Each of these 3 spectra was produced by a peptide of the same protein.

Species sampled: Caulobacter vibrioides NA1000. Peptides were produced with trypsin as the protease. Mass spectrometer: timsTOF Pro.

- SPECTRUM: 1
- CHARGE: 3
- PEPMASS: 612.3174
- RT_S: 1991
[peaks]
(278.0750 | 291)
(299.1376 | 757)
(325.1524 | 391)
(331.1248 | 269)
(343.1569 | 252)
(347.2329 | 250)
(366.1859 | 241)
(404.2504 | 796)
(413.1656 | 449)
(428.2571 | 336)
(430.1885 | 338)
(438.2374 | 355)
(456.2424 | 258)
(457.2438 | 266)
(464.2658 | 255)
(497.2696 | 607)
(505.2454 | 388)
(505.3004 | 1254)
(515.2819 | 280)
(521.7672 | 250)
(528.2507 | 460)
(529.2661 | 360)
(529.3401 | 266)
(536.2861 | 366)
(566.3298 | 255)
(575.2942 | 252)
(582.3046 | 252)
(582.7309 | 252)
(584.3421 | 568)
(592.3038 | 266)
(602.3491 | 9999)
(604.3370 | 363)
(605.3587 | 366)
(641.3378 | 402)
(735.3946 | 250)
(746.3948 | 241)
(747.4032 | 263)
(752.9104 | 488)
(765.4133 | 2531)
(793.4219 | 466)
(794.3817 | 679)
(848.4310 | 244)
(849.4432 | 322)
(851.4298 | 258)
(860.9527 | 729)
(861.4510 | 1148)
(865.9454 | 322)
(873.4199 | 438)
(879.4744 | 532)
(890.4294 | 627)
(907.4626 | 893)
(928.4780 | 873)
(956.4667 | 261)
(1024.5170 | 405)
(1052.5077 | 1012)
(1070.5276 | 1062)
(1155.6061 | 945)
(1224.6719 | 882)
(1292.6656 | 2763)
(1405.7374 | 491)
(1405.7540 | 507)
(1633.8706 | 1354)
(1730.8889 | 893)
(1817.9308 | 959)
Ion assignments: y3 (347.2329); y4 (404.2504); y5 (505.3004); y6 (602.3491); y7 (765.4133); y8 (928.4780); y11 (1155.6061); y12 (1292.6656); y13 (1405.7540); y14(2+) (752.9104); y15 (1633.8706); y16(2+) (860.9527); b3 (331.1248); b4 (430.1885); b8 (794.3817); b9 (907.4626); b10 (1070.5276); y6-H2O (584.3421); y7-H2O (747.4032); b4-NH3 (413.1656); b9-NH3 (890.4294); b10-H2O (1052.5077); a9 (879.4744); internal-PTGSL (456.2424); y16(2+) 13C (861.4510)
Top hit: NSEVIHGGLYYPTGSLK [confident, 99%]

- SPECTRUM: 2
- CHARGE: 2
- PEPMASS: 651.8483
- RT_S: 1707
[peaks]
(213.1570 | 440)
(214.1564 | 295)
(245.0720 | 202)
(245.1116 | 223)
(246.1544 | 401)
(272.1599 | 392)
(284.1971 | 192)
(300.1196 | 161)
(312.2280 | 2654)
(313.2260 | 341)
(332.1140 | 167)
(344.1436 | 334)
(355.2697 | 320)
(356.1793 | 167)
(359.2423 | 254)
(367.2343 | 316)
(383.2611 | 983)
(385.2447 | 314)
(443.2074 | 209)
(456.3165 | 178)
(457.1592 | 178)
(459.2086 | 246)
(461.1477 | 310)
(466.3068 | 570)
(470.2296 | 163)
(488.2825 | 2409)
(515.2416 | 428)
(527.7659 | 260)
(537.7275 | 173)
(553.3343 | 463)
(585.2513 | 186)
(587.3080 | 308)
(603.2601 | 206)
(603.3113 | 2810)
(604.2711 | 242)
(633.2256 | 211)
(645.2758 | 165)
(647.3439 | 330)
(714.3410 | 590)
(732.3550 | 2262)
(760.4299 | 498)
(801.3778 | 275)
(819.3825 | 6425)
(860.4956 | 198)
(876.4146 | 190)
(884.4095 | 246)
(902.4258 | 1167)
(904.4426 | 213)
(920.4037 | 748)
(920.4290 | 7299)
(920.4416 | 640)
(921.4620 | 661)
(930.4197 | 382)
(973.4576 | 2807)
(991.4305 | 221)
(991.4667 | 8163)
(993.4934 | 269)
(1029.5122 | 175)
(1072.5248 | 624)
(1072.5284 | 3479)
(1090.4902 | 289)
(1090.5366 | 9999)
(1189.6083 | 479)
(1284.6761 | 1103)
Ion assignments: y2 (246.1544); y3 (359.2423); y4 (488.2825); y5 (603.3113); y6 (732.3550); y7 (819.3825); y8 (920.4290); y9 (991.4667); y10 (1090.5366); y11 (1189.6083); b2 (213.1570); b3 (312.2280); b4 (383.2611); y6-H2O (714.3410); y7-H2O (801.3778); y8-H2O (902.4258); y9-H2O (973.4576); y10-H2O (1072.5284); b5-H2O (466.3068); b6-H2O (553.3343); a4 (355.2697); internal-VAT (272.1599); internal-SEDE (461.1477)
Top hit: LVVATSEDEIAR [confident, 99%]

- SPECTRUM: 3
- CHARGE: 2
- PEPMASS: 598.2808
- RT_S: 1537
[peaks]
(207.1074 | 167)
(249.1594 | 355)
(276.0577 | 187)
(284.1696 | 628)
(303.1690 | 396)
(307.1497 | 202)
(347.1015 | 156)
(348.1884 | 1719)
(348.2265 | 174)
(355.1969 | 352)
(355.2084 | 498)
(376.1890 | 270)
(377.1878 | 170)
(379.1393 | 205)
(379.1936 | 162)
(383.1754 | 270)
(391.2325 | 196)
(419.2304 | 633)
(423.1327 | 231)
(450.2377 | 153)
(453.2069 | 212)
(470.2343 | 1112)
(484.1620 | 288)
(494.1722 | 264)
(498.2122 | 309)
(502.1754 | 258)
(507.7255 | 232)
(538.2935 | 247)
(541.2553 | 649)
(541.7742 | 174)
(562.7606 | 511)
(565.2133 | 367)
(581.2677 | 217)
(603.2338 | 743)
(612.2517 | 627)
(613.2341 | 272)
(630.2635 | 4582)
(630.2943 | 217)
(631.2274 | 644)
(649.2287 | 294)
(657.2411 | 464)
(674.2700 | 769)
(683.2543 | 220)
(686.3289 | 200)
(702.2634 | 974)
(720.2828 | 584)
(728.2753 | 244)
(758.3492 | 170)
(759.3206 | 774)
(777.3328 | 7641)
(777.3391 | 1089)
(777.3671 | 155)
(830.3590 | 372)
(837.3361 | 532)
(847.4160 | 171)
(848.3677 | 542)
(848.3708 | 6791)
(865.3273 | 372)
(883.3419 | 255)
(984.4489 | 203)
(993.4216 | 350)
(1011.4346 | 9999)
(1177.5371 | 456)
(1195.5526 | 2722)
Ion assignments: y2 (284.1696); y3 (355.2084); y4 (470.2343); y5 (630.2635); y6 (777.3328); y7 (848.3708); y8 (1011.4346); y9(2+) (562.7606); b3 (348.1884); b4 (419.2304); y4-NH3 (453.2069); y5-H2O (612.2517); y5-NH3 (613.2341); y6-H2O (759.3206); y7-H2O (830.3590); y8-H2O (993.4216); a4 (391.2325); p (1195.5526); internal-C[Carbamidomethyl]DA (347.1015); internal-AFC[Carbamidomethyl] (379.1393); internal-FC[Carbamidomethyl]D (423.1327); internal-C[Carbamidomethyl]DAH (484.1620); internal-AFC[Carbamidomethyl]D (494.1722)
Top hit: ALYAFC[Carbamidomethyl]DAHK [confident, 99%]

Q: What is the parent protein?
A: Aminobutyraldehyde dehydrogenase (CCNA_03278, A0A0H3CB81).

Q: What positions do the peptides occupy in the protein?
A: NSEVIHGGLYYPTGSLK (48-64), ALYAFCDAHK (74-83), LVVATSEDEIAR (92-103).

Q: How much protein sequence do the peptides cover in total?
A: 39 of the 372 residues, or 10%.